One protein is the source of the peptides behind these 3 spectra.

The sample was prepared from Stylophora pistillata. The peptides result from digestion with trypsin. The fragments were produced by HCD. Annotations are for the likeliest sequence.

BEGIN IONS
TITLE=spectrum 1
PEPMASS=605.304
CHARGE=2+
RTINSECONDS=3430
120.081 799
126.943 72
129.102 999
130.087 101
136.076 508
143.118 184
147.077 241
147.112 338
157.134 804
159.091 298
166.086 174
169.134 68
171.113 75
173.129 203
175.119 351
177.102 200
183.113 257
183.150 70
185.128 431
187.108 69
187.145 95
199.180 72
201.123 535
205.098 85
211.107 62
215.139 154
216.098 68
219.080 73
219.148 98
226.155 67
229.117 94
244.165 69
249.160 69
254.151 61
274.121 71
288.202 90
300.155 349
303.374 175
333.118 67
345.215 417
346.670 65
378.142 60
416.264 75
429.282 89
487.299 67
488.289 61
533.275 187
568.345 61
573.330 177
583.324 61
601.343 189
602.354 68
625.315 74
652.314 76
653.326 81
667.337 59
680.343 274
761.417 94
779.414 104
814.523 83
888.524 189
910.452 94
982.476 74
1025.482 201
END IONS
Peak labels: {"147.112": "y1 +K", "345.215": "y3 +PT", "533.275": "y5 +GM", "680.343": "y6 +F", "779.414": "y7 +V", "910.452": "y8 +M", "1025.482": "y9 +D", "185.128": "b2 +AL", "300.155": "b3 +D", "129.102": "y1-H2O", "130.087": "y1-NH3", "157.134": "a2", "120.081": "imm. F"}
Suggested sequence: ALDMVFGMPTK 99%

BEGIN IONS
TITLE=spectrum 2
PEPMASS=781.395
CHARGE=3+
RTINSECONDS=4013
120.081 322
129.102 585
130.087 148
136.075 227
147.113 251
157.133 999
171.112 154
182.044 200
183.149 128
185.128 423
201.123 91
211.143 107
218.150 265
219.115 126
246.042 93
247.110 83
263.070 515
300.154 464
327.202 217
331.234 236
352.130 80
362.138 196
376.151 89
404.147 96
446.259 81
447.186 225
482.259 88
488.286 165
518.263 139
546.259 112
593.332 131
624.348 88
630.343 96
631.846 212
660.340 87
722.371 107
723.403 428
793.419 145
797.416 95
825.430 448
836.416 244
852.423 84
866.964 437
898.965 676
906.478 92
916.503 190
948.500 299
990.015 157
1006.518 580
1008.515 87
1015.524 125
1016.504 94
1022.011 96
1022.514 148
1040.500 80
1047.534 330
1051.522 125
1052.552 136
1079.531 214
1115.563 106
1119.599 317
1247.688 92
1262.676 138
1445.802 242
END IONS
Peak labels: {"147.113": "y1 +K", "218.150": "y2 +A", "331.234": "y3 +L", "446.259": "y4 +D", "593.332": "y5 +F", "722.371": "y6 +E", "836.416": "y7 +N", "1006.518": "y9 +GI", "1119.599": "y10 +L", "1247.688": "y11 +K", "624.348": "y11 2+", "1445.802": "y13 +PT", "723.403": "y13 2+", "825.430": "y15 2+ +GM[Oxidation]", "898.965": "y16 2+ +F", "948.500": "y17 2+ +V", "1022.011": "y18 2+ +M[Oxidation]", "1079.531": "y19 2+ +D", "185.128": "b2 +AL", "300.154": "b3 +D", "447.186": "b4 +M[Oxidation]", "546.259": "b5 +V", "129.102": "y1-H2O", "130.087": "y1-NH3", "201.123": "y2-NH3", "866.964": "y16-CH4SO 2+", "916.503": "y17-CH4SO 2+", "990.015": "y18-CH4SO 2+", "1047.534": "y19-CH4SO 2+", "482.259": "b5-CH4SO", "157.133": "a2", "518.263": "a5", "171.112": "int(LG)", "219.115": "int(M[Oxidation]V-CO)", "247.110": "int(M[Oxidation]V)", "263.070": "int(DM[Oxidation])", "327.202": "int(PTK)", "352.130": "int(FGM[Oxidation])", "362.138": "int(DM[Oxidation]V)", "376.151": "int(LDM[Oxidation])", "120.081": "imm. F", "1022.514": "y18 2+ isotope"}
Suggested sequence: ALDM[Oxidation]VFGM[Oxidation]PTKLGINEFDLAK 99%

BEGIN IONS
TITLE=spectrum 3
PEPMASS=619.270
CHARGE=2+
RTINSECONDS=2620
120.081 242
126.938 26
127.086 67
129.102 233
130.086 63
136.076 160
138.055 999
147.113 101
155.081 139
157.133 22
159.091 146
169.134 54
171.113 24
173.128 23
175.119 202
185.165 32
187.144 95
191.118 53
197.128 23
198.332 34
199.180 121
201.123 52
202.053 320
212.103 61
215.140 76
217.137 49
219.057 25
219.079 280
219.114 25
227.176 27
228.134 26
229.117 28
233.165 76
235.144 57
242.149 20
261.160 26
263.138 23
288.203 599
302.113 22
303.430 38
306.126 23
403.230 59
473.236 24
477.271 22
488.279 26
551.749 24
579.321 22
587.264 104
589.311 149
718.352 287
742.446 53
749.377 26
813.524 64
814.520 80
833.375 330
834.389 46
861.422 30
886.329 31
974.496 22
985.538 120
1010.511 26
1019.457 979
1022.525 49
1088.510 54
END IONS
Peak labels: {"175.119": "y1 +R", "288.203": "y2 +L", "403.230": "y3 +D", "589.311": "y4 +W", "718.352": "y5 +E", "833.375": "y6 +D", "1019.457": "y7 +W", "219.079": "b2 +AM[Oxidation]", "155.081": "b2-CH4SO", "201.123": "int(DL-CO)", "229.117": "int(DL)", "302.113": "int(WD)", "159.091": "imm. W"}
Suggested sequence: AM[Oxidation]WDEWDLR 99%

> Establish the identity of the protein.
Putative flagellar-associated protein (M1T236).

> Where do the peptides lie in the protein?
ALDMVFGMPTK (264-274), ALDMVFGMPTKLGINEFDLAK (264-284), AMWDEWDLR (385-393).

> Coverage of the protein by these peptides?
6% (30 of 479 residues).